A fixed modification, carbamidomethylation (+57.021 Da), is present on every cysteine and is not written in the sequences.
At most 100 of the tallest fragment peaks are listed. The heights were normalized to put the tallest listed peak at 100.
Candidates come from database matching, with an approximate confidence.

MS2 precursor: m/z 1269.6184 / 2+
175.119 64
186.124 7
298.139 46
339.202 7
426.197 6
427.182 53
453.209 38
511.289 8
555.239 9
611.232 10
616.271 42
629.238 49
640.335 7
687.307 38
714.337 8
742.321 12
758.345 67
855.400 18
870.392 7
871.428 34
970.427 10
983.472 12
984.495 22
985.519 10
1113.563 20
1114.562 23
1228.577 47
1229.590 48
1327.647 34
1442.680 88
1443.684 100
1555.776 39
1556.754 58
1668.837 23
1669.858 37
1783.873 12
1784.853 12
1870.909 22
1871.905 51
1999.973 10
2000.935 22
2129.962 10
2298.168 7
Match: AGLPAEESDLIDVDELIAAYYDR [95%]
Precursor error: +1.9 ppm
Neutral mass: 2537.222 Da
Order not shown by the fragments: A1-P4, A5-E6, E15-L16, Y21-D22
Peak identities: 1443.68 (y12 isotope), 1442.68 (y12), 758.35 (y6), 175.12 (y1), 427.18 (internal PAEE), 629.24 (internal PAEESD), 1229.59 (y10 isotope), 1228.58 (y10), 298.14 (internal PAE), 616.27 (y4), 1555.78 (y13), 453.21 (y3), 687.31 (y5), 1327.65 (y11), 871.43 (y7), 1114.56 (y9 isotope), 1668.84 (y14), 1870.91 (y16), 1113.56 (y9), 983.47 (b10), 1783.87 (y15), 1999.97 (y17), 339.20 (b4), 870.39 (b9)

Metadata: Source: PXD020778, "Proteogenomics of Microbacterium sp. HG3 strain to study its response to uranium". The sample was sourced from Microbacterium sp. Conditions of this sample: strain: HG3. The digest was prepared with trypsin. Acquisition was done on Q Exactive HF.